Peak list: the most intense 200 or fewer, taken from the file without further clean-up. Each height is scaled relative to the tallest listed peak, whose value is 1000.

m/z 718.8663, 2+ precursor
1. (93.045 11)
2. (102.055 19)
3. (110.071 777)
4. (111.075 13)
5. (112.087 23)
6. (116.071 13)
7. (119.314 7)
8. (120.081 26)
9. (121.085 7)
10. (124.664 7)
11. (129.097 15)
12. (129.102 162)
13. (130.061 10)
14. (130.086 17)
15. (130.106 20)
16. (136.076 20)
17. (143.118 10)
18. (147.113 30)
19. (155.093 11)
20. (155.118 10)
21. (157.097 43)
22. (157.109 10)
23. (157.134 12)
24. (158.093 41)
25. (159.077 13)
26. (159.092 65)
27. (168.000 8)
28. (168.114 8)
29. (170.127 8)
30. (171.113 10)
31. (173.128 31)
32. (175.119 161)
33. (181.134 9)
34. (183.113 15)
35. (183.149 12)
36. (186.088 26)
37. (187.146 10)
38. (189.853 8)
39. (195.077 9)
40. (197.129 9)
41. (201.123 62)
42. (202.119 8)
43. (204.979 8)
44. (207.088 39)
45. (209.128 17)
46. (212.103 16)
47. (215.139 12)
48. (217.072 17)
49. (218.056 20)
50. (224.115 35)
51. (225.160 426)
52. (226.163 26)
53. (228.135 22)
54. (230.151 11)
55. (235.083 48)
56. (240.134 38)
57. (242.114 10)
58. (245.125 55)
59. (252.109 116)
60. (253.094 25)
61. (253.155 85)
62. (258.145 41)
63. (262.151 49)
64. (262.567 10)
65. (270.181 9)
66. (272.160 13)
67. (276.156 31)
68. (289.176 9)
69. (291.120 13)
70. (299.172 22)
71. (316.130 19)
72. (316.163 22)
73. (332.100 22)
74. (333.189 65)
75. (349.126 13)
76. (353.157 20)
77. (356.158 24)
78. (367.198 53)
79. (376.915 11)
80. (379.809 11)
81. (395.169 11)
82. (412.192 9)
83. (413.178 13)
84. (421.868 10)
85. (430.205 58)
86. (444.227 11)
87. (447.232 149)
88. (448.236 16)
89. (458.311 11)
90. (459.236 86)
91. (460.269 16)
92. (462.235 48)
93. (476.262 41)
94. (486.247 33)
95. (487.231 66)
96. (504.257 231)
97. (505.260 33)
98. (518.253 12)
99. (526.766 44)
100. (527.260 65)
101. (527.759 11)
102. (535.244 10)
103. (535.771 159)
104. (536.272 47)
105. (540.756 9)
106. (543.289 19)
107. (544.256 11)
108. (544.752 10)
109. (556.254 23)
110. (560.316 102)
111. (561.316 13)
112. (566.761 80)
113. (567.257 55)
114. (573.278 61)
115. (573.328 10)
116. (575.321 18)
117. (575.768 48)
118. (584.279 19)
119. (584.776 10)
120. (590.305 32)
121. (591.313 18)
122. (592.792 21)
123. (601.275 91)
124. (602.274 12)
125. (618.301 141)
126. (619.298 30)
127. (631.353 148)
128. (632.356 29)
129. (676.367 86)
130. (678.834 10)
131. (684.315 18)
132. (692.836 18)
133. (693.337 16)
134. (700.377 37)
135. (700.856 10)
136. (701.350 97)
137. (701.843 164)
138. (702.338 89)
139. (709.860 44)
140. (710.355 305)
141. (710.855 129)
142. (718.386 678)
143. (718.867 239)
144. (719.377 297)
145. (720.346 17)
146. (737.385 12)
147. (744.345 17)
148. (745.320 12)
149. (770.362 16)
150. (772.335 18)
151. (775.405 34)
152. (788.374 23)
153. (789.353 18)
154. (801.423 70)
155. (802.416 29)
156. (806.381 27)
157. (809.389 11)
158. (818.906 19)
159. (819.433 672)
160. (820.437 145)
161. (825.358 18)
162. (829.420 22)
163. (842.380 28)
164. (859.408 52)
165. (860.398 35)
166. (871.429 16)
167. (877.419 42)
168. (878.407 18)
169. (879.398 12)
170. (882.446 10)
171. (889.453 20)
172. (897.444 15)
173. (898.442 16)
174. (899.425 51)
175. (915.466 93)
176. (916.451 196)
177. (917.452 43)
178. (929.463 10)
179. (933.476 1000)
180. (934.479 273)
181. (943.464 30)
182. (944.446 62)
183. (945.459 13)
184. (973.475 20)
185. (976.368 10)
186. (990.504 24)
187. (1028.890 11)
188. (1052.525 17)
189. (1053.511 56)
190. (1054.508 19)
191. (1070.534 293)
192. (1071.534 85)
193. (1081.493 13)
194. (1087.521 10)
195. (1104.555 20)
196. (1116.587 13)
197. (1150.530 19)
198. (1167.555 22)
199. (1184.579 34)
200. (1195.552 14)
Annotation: {"147.113": "y1 +K", "276.156": "y2 +E", "504.257": "y4 +IN(deam)", "618.301": "y5 +N", "806.381": "y7 +ST", "228.135": "b2 +IN", "631.353": "b6", "316.163": "b6^2+", "819.433": "b8 +ST", "933.476": "b9 +N", "129.102": "y1-H2O", "130.086": "y1-NH3", "258.145": "y2-H2O", "486.247": "y4-H2O", "487.231": "y4-NH3", "601.275": "y5-NH3", "788.374": "y7-H2O", "789.353": "y7-NH3", "459.236": "y8-NH3^2+", "1104.555": "y10-H2O", "700.377": "b7-H2O", "701.350": "b7-NH3", "801.423": "b8-H2O", "802.416": "b8-NH3", "915.466": "b9-H2O", "916.451": "b9-NH3", "709.860": "prec-H2O^2+", "710.355": "prec-NH3^2+", "718.867": "prec^2+", "102.055": "immonium E", "130.106": "y1-H2O 13C", "505.260": "y4 13C", "602.274": "y5-NH3 13C", "619.298": "y5 13C", "632.356": "b6 13C", "710.855": "prec-NH3^2+ 13C", "719.377": "prec^2+ 13C", "820.437": "b8 13C", "917.452": "b9-NH3 13C", "934.479": "b9 13C"}
Best candidate: INSTSKSTNIN(deam)EK
Confidence: very likely
Other possibilities: INSTSKSTN(deam)INEK, long shot
Modifications: deamidation on N11
Calculated monoisotopic mass: 1435.7155 Da
Error: +1.8 ppm
Explained intensity: 43%
Bond coverage: 6 of 12
Precursor neutral mass: 1435.718 Da
Order taken from the database: I1-N2, S3-K6, S7-T8, I10-N11

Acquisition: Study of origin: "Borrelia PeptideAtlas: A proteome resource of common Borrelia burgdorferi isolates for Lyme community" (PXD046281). The sample was sourced from Borreliella burgdorferi. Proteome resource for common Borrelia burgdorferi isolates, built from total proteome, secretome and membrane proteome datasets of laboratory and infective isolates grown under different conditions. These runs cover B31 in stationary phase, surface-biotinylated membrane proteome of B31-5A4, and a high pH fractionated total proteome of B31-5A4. Recorded for this sample: run type: fraction series; strain: B31-5A4; extract: total proteome, high pH reversed-phase fractionation; fraction: fraction 8.